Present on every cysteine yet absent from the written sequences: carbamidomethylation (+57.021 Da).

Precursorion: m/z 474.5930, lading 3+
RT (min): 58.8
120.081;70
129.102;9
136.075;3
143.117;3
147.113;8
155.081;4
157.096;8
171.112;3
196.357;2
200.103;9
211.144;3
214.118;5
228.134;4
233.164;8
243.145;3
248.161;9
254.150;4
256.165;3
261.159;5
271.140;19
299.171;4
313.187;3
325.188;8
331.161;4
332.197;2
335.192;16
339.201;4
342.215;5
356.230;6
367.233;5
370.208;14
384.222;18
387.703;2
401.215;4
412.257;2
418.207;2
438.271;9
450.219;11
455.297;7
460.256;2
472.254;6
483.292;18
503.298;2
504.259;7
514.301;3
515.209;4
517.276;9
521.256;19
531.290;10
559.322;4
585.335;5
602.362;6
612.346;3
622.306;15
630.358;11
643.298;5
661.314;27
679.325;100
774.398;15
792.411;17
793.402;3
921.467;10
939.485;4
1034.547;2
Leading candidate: VGAAALFLGTADSTK
Conf.: 0.99
Close rivals: none
Formula: C63H104N16O21
Theoretical neutral mass: 1420.7562 Da
Intensity explained: 77%
Cleavages seen: 13 of 14
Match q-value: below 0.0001
Order not shown by the fragments: V1-G2
Ions assigned:
- y1, 147.11
- y2, 248.16
- y3, 335.19
- y4, 450.22
- y5, 521.26
- y6, 622.31
- y7, 679.33
- y8, 792.41
- y9, 939.49
- b2, 157.10
- b3, 228.13
- b4, 299.17
- b5, 370.21
- b6, 483.29
- b7, 630.36
- y7-H2O, 661.31
- y7-H2O 2+, 331.16
- y8-H2O, 774.40
- y8-H2O 2+, 387.70
- y9-H2O, 921.47
- y10-H2O, 1034.55
- b7-H2O, 612.35
- a2, 129.10
- a5, 342.22
- a6, 455.30
- a7, 602.36
- int. LG-CO, 143.12
- int. LG, 171.11
- int. GAA, 200.10
- int. AAA, 214.12
- int. LF-CO, 233.16
- int. AAL, 256.17
- int. LF, 261.16
- int. GAAA, 271.14
- int. ALF, 332.20
- F immonium, 120.08

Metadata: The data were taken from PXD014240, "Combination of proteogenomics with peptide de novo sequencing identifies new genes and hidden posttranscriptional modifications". The biological source of the sample is Sordaria macrospora. Sample details: strain: R19027 (wild type); genotype: wild type; genome: PRJNA391581; material: mycelium; time: 7 days; medium: BMM liquid medium; method: trypsin digestion, pH 8. Protein cleavage by trypsin.